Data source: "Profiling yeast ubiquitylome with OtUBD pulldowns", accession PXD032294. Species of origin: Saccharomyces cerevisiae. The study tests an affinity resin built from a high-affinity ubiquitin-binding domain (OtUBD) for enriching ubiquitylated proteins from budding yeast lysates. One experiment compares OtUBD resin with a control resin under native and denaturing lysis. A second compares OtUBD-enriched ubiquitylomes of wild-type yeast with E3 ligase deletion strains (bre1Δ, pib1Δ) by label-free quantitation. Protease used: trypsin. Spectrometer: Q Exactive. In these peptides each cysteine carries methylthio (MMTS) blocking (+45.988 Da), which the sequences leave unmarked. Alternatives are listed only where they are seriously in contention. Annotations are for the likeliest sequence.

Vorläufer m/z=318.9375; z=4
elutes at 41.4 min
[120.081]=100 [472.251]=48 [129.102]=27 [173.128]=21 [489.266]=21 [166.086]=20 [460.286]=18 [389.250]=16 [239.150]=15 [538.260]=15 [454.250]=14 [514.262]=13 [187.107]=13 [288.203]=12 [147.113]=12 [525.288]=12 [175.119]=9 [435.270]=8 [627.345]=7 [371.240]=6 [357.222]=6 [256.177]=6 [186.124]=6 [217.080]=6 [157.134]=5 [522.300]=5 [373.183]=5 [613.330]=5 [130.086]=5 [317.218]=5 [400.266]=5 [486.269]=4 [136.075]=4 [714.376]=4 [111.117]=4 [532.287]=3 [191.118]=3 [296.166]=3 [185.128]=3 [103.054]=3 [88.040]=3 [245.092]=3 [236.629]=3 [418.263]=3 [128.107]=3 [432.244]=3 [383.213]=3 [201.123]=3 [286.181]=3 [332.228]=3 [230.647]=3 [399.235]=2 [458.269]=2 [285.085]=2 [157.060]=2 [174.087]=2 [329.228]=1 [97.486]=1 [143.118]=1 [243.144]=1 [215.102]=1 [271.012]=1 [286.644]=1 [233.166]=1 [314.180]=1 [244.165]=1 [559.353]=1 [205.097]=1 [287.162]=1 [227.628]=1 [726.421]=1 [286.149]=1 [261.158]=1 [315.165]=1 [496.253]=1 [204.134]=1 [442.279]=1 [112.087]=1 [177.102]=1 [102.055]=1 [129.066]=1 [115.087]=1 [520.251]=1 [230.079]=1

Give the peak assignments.
y1 (147.11); y3 (332.23); y4 (389.25); y5 (460.29); y5(2+) (230.65); y6 (559.35); b2 (201.12); b3 (357.22); b4 (486.27); b6 (714.38); y1-18 (129.10); y1-17 (130.09); y4-18 (371.24); a2 (173.13); a3 (329.23); a4 (458.27); imm. D (88.04); imm. E (102.06); imm. R-17 (112.09)

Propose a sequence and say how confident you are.
SIREIDVAGGKK, 98%

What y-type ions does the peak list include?
y1, y3, y4, y5 and y6.

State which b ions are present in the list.
b2, b3, b4 and b6.